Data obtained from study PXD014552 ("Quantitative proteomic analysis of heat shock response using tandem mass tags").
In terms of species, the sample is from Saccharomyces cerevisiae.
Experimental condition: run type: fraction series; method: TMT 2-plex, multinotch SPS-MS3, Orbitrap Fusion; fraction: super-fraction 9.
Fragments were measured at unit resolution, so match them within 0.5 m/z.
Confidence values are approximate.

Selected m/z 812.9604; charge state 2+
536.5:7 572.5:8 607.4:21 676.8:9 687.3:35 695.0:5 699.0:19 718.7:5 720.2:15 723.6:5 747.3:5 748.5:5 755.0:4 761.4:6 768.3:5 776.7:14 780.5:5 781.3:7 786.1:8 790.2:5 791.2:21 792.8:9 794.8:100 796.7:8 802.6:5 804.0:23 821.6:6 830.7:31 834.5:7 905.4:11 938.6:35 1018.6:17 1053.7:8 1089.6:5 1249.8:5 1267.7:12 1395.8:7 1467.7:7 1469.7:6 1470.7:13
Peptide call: [TMT6plex]-QTLDFAIAC[Carbamidomethyl]K[TMT6plex] [99%]
Molecular formula: C67[13C]8H123N15[15N]2O20S; Calculated mass: 1623.9060 Da; Precursor mass error: +0.1 ppm; Matched intensity: 39%; From protein: Protein SNQ2 (SNQ2, P32568); Position in protein: 256-265; Neutral mass: 1623.906 Da; Order not shown by the fragments: T2-L3, C9-K10
Peaks accounted for:
ion	m/z
y6	938.6
b4	687.3
p-H2O++	804.0
y3	607.4
b7	1018.6
y4	720.2
y9	1267.7
b6	905.4
y7	1053.7
b3	572.5
y2	536.5
b5	834.5
b8	1089.6